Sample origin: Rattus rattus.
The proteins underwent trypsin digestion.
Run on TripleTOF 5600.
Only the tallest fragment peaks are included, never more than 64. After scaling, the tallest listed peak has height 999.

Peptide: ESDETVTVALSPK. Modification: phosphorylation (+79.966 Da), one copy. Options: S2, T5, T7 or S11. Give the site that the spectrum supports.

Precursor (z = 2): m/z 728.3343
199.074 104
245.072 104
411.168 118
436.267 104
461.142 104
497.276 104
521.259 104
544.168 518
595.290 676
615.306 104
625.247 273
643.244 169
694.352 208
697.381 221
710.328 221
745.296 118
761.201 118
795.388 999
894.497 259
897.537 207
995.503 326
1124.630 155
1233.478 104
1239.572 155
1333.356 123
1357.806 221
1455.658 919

Modification site S11, peptide ESDETVTVALS[Phospho]PK. For y3 at 411.168, y5 at 595.290 and y6 at 694.352, S11 gives a match and placement on T7 gives none. Modification at S11 explains y5 at 595.290, y6 at 694.352 and y7 at 795.388; modification at T5 does not. The ion evidence from y5 at 595.290, y7 at 795.388 and y9 at 995.503 matches a modified S11 and not a modification on S2.

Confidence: confident, 98%
Identified fragments:
  199.074 b2-H2O
  245.072 int(DE)
  411.168 y3
  461.142 b4
  595.290 y5
  643.244 b6-H2O
  694.352 y6
  795.388 y7
  897.537 y9-H3PO4
  995.503 y9
  1239.572 y11